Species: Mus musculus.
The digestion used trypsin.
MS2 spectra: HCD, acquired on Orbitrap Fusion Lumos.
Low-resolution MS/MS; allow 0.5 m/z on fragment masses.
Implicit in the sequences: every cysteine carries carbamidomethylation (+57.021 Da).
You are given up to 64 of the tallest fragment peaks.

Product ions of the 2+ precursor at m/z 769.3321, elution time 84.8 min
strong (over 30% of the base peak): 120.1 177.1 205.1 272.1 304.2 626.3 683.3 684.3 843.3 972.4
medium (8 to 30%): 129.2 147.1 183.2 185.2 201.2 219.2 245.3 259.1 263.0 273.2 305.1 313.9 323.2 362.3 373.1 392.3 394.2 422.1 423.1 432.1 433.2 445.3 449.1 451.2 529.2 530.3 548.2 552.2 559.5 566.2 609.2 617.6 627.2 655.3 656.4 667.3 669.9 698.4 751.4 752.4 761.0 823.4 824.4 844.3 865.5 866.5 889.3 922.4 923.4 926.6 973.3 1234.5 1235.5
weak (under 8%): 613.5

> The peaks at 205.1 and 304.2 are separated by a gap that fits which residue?
Gap: 99.1 | Match: valine (V) | Residue mass: 99.1

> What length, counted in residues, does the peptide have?
13 residues.

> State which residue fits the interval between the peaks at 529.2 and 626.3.
A difference of 97.1 is observed; it matches proline (P), residue mass 97.1.

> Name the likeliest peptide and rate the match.
GFVFDECGPPCPR - 0.99

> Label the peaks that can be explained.
* 683.3 = y6
* 626.3 = y5
* 843.3 = y7
* 205.1 = b2
* 304.2 = b3
* 272.1 = y2
* 684.3 = y6 iso1
* 177.1 = a2
* 120.1 = F immonium
* 972.4 = y8
* 627.2 = y5 iso1
* 844.3 = y7 iso1
* 1234.5 = y10
* 529.2 = y4
* 1235.5 = y10 iso1
* 973.3 = y8 iso1
* 432.1 = y3
* 548.2 = b5-H2O
* 667.3 = y11(2+) or a6
* 566.2 = b5
* 451.2 = b4
* 530.3 = y4 iso1

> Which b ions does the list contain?
b2, b3, b4 and b5.

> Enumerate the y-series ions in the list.
y2, y3, y4, y5, y6, y7, y8 and y10.